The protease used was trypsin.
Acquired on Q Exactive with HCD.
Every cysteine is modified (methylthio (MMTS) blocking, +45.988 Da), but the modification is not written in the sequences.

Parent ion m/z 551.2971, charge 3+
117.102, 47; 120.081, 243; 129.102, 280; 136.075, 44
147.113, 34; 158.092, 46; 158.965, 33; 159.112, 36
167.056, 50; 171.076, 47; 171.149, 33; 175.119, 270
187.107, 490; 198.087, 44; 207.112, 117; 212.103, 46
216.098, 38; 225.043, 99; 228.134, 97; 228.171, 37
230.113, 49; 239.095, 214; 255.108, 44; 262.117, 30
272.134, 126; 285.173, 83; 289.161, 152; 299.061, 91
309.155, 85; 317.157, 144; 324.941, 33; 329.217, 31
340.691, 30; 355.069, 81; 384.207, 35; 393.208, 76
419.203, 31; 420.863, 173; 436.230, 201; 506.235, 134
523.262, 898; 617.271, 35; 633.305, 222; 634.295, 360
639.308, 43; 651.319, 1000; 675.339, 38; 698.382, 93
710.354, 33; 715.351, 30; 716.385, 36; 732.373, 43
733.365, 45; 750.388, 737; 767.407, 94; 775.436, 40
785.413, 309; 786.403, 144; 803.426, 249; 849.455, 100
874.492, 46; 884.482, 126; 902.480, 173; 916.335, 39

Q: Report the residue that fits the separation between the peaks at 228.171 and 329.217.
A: It works out to 101.046, which fits threonine (T) (residue mass 101.048).

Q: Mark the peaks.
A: 175.119 = y1 +R | 289.161 = y2 +N | 436.230 = y3 +F | 523.262 = y4 +S | 651.319 = y5 +Q | 750.388 = y6 +V | 849.455 = y7 +V | 228.171 = b2 +KV | 329.217 = b3 +T | 716.385 = b7 | 803.426 = b8 +S | 158.092 = y1-NH3 | 272.134 = y2-NH3 | 419.203 = y3-NH3 | 506.235 = y4-NH3 | 633.305 = y5-H2O | 634.295 = y5-NH3 | 317.157 = y5-H2O++ | 732.373 = y6-H2O | 733.365 = y6-NH3 | 698.382 = b7-H2O | 785.413 = b8-H2O | 786.403 = b8-NH3 | 393.208 = b8-H2O++ | 884.482 = b9-H2O | 159.112 = internal SV-CO | 187.107 = internal SV | 198.087 = internal QS-H2O | 212.103 = internal TQ-H2O | 216.098 = internal QS | 228.134 = internal VQ | 230.113 = internal TQ | 262.117 = internal FN | 120.081 = immonium F

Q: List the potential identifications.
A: KVTQGTTSVVQSFNR (prob. 0.99)

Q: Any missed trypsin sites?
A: 1 missed: after K1.

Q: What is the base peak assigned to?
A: Ion y5 is the peak at m/z 651.319: the last 5 residues (QSFNR), charge 1+.